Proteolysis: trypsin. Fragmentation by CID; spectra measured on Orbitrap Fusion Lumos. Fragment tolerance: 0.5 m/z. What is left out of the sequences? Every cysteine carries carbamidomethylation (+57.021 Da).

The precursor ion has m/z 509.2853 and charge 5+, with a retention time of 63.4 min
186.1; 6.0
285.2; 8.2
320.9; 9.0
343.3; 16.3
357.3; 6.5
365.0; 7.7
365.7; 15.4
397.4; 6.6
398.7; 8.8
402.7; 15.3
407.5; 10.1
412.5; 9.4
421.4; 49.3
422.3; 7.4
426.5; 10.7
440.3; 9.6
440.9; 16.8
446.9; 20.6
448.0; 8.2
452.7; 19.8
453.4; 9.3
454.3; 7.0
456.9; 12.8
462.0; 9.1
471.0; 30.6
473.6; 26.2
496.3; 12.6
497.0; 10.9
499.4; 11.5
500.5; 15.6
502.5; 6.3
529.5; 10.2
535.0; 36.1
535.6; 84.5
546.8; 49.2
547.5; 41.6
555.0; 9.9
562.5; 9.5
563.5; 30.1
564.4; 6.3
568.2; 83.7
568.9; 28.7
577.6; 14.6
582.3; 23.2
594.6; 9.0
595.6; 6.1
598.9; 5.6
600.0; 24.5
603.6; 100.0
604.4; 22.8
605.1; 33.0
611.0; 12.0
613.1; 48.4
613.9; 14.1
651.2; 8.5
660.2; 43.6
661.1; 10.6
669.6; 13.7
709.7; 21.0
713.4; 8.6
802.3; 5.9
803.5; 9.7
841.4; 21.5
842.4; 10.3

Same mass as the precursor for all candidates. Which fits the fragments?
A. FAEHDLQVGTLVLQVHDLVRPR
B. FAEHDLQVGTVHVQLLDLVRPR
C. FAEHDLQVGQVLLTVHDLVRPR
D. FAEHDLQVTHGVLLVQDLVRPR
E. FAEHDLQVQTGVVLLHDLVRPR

Chosen: C (FAEHDLQVGQVLLTVHDLVRPR). b and y ions matched: 14 for A, 15 for B, 25 for C, 14 for D and 13 for E.

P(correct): 0.99
Fragment annotation:
* 320.9 = y5^2
* 357.3 = b6^2
* 421.4 = b7^2
* 446.9 = y7^2
* 471.0 = b8^2
* 473.6 = y12^3
* 499.4 = b9^2
* 535.0 = y14^3
* 546.8 = y9^2
* 563.5 = b10^2
* 568.2 = y15^3
* 582.3 = b5-18
* 611.0 = y16^3
* 613.1 = b11^2
* 660.2 = y11^2
* 669.6 = b12^2
* 709.7 = y12^2
* 713.4 = b6
* 802.3 = y14^2
* 841.4 = b7
* 842.4 = b7 M+1